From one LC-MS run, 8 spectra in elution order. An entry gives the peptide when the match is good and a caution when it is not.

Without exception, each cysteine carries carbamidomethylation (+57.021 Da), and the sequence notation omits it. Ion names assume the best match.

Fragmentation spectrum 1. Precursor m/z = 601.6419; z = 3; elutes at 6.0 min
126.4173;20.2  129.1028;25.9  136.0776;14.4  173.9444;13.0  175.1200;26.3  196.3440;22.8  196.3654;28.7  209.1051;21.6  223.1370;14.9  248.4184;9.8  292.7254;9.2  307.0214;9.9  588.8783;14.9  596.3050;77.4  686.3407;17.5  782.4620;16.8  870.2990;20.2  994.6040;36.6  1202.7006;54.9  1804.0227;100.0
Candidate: no peptide assigned

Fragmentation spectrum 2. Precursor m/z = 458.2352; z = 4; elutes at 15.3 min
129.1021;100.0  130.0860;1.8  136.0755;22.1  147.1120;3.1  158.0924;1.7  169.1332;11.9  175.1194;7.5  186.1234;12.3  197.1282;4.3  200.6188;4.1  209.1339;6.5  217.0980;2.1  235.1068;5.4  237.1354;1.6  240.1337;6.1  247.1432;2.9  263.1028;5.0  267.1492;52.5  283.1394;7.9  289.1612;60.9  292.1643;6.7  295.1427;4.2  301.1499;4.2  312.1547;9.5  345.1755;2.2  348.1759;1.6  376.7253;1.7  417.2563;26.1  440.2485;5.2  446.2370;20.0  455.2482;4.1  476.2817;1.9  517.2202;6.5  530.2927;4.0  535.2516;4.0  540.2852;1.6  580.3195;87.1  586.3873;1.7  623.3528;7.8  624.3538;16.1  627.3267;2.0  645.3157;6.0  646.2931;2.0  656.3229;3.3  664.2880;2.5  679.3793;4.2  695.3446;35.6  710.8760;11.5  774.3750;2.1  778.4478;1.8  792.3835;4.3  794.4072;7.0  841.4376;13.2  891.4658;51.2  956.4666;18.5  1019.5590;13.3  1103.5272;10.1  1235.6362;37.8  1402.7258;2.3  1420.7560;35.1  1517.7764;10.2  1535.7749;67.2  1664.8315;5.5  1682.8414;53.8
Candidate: unassigned

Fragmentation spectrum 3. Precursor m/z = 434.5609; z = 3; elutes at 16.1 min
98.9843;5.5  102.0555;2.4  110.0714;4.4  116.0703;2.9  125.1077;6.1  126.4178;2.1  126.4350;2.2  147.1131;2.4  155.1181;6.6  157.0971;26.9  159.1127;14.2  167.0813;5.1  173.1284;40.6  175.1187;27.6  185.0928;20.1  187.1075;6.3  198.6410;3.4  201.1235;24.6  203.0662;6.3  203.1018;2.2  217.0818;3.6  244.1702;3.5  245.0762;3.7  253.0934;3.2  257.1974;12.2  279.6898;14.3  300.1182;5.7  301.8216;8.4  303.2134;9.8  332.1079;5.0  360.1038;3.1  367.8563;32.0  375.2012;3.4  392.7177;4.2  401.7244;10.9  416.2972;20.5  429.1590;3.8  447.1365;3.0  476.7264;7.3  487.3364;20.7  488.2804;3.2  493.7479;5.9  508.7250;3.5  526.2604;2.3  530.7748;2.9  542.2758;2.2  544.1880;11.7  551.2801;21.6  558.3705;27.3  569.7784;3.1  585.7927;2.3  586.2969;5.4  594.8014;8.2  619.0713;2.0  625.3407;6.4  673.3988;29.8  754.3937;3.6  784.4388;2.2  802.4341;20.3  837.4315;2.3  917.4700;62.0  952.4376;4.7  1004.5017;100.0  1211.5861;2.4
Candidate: unidentified

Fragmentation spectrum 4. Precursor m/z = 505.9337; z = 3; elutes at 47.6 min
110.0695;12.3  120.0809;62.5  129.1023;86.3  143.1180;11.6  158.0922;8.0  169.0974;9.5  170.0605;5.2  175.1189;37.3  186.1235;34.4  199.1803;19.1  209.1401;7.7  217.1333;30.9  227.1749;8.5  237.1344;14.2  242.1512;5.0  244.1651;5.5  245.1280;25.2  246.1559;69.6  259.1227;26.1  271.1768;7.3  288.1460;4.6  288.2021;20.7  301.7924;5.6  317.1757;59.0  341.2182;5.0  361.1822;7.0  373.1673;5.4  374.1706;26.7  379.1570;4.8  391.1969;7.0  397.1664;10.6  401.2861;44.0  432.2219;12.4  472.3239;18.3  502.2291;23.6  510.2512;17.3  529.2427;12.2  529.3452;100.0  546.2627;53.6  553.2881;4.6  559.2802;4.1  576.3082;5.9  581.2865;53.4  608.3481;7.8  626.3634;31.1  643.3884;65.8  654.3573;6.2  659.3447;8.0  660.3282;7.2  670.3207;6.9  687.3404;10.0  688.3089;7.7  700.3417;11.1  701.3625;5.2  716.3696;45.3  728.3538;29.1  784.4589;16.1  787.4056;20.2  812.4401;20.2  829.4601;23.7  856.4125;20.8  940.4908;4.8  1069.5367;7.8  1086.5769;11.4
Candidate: none found
Seems to contain ions of: HVCLAFAGLNADAR [z=3] - y_1+ 175.1189, b_2+ 237.1344, y_2+ 246.1559, y_3+ 361.1822, b_3+ 397.1664, y_4+ 432.2219, b_4+ 510.2512, y_5+ 546.2627, b_5+ 581.2865, y_6+ 659.3447, y_7+ 716.3696, b_6+ 728.3538, y_8+ 787.4056, b_8+ 856.4125

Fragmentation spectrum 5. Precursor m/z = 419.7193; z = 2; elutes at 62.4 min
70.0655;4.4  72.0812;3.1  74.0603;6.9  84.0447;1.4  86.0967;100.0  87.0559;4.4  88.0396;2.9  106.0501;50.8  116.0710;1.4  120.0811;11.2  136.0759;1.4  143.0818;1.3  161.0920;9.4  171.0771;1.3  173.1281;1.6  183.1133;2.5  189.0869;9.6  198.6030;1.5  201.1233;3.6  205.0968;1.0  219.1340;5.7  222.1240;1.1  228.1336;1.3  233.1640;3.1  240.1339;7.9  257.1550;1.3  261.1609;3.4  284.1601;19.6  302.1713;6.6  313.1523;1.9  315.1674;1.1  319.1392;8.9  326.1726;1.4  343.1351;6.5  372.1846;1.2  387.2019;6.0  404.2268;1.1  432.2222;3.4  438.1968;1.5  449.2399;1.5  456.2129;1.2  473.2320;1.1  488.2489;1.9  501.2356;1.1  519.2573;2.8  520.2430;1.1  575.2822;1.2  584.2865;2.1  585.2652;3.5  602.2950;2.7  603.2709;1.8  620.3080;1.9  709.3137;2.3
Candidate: no peptide assigned

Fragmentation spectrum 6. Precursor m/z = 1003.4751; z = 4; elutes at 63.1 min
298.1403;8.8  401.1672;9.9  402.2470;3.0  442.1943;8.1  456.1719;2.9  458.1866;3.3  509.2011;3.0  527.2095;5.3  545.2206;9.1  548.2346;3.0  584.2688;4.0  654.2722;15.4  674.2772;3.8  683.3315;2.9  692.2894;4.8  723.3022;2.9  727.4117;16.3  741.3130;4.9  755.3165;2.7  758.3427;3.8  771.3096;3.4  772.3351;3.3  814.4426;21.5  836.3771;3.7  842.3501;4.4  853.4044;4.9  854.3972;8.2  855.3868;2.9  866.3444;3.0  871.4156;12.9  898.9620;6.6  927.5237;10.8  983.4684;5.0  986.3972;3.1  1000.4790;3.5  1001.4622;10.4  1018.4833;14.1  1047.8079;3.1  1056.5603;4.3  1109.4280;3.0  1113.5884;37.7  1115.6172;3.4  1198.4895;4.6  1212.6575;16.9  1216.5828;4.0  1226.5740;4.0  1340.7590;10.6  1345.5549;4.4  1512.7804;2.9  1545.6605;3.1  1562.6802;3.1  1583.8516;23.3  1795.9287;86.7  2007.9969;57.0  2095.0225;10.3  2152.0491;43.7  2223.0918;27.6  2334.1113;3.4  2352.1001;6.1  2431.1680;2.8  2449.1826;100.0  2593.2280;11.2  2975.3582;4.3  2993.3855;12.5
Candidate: unknown
Seems to contain ions of: IEANQDTVFPTSDGSPEAGSPDPDAGNKVGEISPVEQVR [z=4] - y_3+ 402.2470, y_6+ 727.4117, y_7+ 814.4426, b_8+ 871.4156, y_8+ 927.5237, b_9+ 1018.4833, y_10+ 1113.5884, y_11+ 1212.6575, b_11+ 1216.5828, y_12+ 1340.7590

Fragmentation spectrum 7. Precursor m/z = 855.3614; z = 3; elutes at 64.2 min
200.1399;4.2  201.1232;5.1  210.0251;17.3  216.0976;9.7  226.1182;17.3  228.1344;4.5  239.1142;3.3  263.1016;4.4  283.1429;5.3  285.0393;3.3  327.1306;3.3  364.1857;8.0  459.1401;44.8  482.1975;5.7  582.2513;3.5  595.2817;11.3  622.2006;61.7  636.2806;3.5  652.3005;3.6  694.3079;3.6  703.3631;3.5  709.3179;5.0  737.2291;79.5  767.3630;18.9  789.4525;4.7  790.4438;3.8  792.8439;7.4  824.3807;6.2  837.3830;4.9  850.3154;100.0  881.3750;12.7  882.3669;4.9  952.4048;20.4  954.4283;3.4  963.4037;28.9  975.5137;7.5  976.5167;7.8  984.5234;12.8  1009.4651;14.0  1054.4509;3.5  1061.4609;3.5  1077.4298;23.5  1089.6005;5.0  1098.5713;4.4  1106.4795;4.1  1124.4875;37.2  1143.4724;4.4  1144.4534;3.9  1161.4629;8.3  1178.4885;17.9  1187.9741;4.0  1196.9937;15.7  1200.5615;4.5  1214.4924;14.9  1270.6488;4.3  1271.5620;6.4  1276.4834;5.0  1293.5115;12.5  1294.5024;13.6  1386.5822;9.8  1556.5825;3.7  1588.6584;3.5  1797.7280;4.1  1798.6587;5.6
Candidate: no reliable match

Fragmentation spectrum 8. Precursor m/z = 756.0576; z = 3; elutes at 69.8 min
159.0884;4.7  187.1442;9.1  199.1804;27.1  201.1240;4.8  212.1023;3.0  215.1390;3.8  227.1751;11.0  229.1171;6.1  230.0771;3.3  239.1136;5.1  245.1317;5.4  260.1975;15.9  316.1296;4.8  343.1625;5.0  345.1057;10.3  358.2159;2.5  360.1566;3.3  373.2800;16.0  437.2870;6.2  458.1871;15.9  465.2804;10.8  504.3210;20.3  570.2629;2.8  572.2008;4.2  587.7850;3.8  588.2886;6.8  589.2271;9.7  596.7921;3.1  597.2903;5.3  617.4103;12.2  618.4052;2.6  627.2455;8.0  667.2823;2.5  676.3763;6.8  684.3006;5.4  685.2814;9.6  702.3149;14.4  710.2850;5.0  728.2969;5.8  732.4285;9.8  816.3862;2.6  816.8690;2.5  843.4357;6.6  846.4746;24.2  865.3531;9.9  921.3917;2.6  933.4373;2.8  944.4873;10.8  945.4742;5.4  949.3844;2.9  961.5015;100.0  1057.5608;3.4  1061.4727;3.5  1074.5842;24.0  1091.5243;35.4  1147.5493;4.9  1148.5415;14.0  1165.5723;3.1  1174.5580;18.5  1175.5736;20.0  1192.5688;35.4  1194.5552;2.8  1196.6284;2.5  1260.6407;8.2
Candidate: no confident match

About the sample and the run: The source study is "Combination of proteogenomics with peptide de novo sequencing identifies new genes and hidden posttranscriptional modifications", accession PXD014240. Material from Sordaria macrospora was analysed. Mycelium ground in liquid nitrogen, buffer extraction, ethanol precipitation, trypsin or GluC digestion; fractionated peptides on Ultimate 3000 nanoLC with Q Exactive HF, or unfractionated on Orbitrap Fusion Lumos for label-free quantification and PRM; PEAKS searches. Sample conditions: strain: R19027 (wild type); genotype: wild type; genome: PRJNA391581; material: mycelium; time: 7 days; medium: BMM liquid medium; method: trypsin digestion, pH 8. The proteins underwent trypsin digestion.